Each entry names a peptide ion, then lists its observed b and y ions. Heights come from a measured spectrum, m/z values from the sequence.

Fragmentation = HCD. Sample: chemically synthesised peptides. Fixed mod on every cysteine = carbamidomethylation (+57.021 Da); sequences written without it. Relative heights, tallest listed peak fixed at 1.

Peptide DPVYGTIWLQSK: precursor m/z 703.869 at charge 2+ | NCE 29
147.113(0.05) "y1", 213.087(0.47) "b2", 234.145(0.15) "y2", 312.155(0.88) "b3", 362.203(0.18) "y3"
475.219(0.17) "b4", 475.287(0.20) "y4", 532.240(0.07) "b5", 548.295(0.02) "y9(2+)", 597.830(0.01) "y10(2+)"
633.288(0.05) "b6", 646.356(0.08) "y11(2+)", 661.367(0.33) "y5", 746.372(0.04) "b7", 774.451(0.13) "y6"
875.499(0.16) "y7", 932.520(0.93) "y8", 1045.535(0.02) "b9", 1095.583(1.00) "y9", 1194.652(0.14) "y10"

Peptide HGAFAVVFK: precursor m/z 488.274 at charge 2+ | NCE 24
147.113(0.36) "y1", 195.088(0.34) "b2", 266.125(0.11) "b3", 292.153(0.03) "b6(2+)", 294.181(0.74) "y2"
341.687(0.12) "b7(2+)", 393.250(0.16) "y3", 413.193(0.06) "b4", 415.221(0.01) "b8(2+)", 484.230(0.14) "b5"
492.318(0.03) "y4", 563.355(0.05) "y5", 583.299(0.57) "b6", 682.367(1.00) "b7", 710.424(0.17) "y6"
781.461(0.34) "y7", 829.436(0.35) "b8", 838.482(0.91) "y8"

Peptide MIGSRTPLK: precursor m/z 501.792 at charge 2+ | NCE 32
147.113(0.17) "y1", 245.132(0.12) "b2", 302.153(0.02) "b3", 323.671(0.02) "b6(2+)", 357.250(0.04) "y3"
379.730(0.04) "y7(2+)", 436.272(0.13) "y8(2+)", 458.297(0.02) "y4", 545.286(0.02) "b5", 614.398(0.01) "y5"
646.334(0.06) "b6", 701.430(0.04) "y6", 758.452(1.00) "y7", 856.471(0.17) "b8", 871.536(0.22) "y8"

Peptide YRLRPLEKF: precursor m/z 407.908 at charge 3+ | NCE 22
166.086(0.25) "y1", 464.772(0.17) "b7(2+)", 528.819(1.00) "b8(2+)", 529.827(0.08) "y8(2+)"

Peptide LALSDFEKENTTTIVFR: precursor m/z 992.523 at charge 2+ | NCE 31
175.119(0.21) "y1", 185.128(0.43) "b2", 298.213(0.14) "b3", 322.187(0.29) "y2", 421.256(0.36) "y3"
500.271(0.14) "b5", 534.340(0.14) "y4", 604.835(0.14) "y10(2+)", 635.388(0.14) "y5", 647.340(0.07) "b6"
736.435(0.21) "y6", 742.891(0.29) "y12(2+)", 776.383(0.14) "b7", 800.404(0.14) "y13(2+)", 837.483(0.21) "y7"
843.920(0.57) "y14(2+)", 900.462(0.64) "y15(2+)", 904.477(0.14) "b8", 935.981(0.29) "y16(2+)", 951.526(0.64) "y8"
1033.520(0.14) "b9", 1080.568(1.00) "y9", 1208.663(0.79) "y10", 1337.706(0.43) "y11", 1484.774(0.21) "y12"
1599.801(0.14) "y13", 1686.833(0.14) "y14"

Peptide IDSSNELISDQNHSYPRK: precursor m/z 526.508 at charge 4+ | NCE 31
147.113(0.11) "y1", 229.118(0.11) "b2", 303.214(0.01) "y2", 316.150(0.02) "b3", 394.214(0.02) "y6(2+)"
400.267(0.12) "y3", 411.199(0.04) "y10(3+)", 451.236(0.03) "y7(2+)", 515.265(0.13) "y8(2+)", 517.225(0.06) "b5"
563.330(0.07) "y4", 572.778(0.13) "y9(2+)", 616.294(1.00) "y10(2+)", 646.268(0.26) "b6", 650.362(0.13) "y5"
672.836(0.78) "y11(2+)", 729.378(0.09) "y12(2+)", 759.352(0.08) "b7", 787.421(0.07) "y6", 793.900(0.03) "y13(2+)"
850.921(0.01) "y14(2+)", 901.464(0.05) "y7", 1029.522(0.01) "y8", 1231.581(0.02) "y10"

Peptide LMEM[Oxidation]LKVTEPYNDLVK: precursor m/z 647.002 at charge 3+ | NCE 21
147.113(0.03) "y1", 245.132(0.14) "b2", 374.174(0.02) "b3", 424.729(0.46) "y7(2+)", 431.232(0.03) "b7(2+)"
481.756(0.06) "b8(2+)", 489.251(0.02) "y8(2+)", 521.210(0.02) "b4", 539.774(0.02) "y9(2+)", 546.277(0.21) "b9(2+)"
588.335(0.02) "y5", 594.804(0.02) "b10(2+)", 634.294(0.06) "b5", 653.356(0.03) "y11(2+)", 709.898(0.02) "y12(2+)"
751.398(0.03) "y6", 762.389(0.03) "b6", 783.416(0.07) "y13(2+)", 847.937(0.62) "y14(2+)", 848.451(1.00) "y7"
861.457(0.06) "b7", 913.457(0.16) "y15(2+)", 962.505(0.03) "b8", 977.494(0.06) "y8", 1078.542(0.04) "y9"
1091.547(0.12) "b9"

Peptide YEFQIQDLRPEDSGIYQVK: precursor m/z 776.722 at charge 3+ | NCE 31
147.113(0.20) "y1", 246.181(0.23) "y2", 293.113(1.00) "b2", 374.240(0.10) "y3", 440.182(0.14) "b3"
537.303(0.16) "y4", 568.240(0.09) "b4", 646.336(0.12) "y11(2+)", 681.324(0.04) "b5", 702.878(0.53) "y12(2+)"
707.409(0.02) "y6", 760.391(0.24) "y13(2+)", 794.441(0.16) "y7", 824.420(0.57) "y14(2+)", 880.963(0.74) "y15(2+)"
896.431(0.01) "b15(2+)", 909.468(0.04) "y8", 924.410(0.02) "b7", 944.992(0.27) "y16(2+)", 1018.526(0.59) "y17(2+)"
1038.510(0.01) "y9", 1083.047(0.11) "y18(2+)", 1135.563(0.13) "y10", 1193.595(0.02) "b9", 1291.664(0.02) "y11"
1404.748(0.04) "y12", 1791.855(0.02) "b15"

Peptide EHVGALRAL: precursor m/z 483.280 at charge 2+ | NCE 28
132.102(0.01) "y1", 203.139(0.01) "y2", 267.109(0.91) "b2", 359.240(0.05) "y3", 366.177(0.37) "b3"
382.214(0.02) "b7(2+)", 417.733(0.05) "b8(2+)", 418.759(0.35) "y8(2+)", 423.199(0.02) "b4", 472.324(0.12) "y4"
494.236(0.02) "b5", 543.361(0.09) "y5", 600.383(1.00) "y6", 699.451(0.77) "y7"